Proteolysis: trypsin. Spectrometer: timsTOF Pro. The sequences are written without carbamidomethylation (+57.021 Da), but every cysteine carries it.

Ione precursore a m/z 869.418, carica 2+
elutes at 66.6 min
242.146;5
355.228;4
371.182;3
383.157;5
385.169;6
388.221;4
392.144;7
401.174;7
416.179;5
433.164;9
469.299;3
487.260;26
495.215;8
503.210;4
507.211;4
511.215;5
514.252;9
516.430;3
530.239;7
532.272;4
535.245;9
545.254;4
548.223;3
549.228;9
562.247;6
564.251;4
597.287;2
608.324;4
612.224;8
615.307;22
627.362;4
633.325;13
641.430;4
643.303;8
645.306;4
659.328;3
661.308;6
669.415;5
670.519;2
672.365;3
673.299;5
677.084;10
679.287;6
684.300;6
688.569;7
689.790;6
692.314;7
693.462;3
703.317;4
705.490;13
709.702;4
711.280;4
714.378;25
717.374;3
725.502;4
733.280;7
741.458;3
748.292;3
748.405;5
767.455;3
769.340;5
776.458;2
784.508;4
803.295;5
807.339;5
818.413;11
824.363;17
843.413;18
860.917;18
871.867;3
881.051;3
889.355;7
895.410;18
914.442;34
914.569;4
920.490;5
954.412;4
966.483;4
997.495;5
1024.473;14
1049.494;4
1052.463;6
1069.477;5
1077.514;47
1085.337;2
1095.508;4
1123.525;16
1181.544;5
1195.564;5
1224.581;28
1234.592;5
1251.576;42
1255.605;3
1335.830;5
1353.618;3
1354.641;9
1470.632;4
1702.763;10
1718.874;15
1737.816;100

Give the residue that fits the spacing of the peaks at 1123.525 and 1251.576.
Between the peaks lies a gap of 128.051, matching glutamine (Q), for which the residue mass is 128.059.

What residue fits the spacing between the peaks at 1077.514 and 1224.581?
Here the gap is 147.067, a match for phenylalanine (F) with its residue mass of 147.068.

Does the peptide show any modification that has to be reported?
The answer is no.

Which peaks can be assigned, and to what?
487.26: y4; 615.31: y5 +Q; 714.38: y6 +V; 843.41: y7 +E; 914.44: y8 +A; 1077.51: y9 +Y; 1224.58: y10 +F; 1353.62: y11 +E; 514.25: b5; 661.31: b6 +F; 824.36: b7 +Y; 895.41: b8 +A; 1024.47: b9 +E; 1123.53: b10 +V; 1251.58: b11 +Q; 597.29: y5-H2O; 643.30: b6-H2O; 860.92: precursor-NH3^2+; 1737.82: precursor; 392.14: int DEF; 511.22: int EFYA

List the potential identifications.
VGIDEFYAEVQPQDK - high, 99%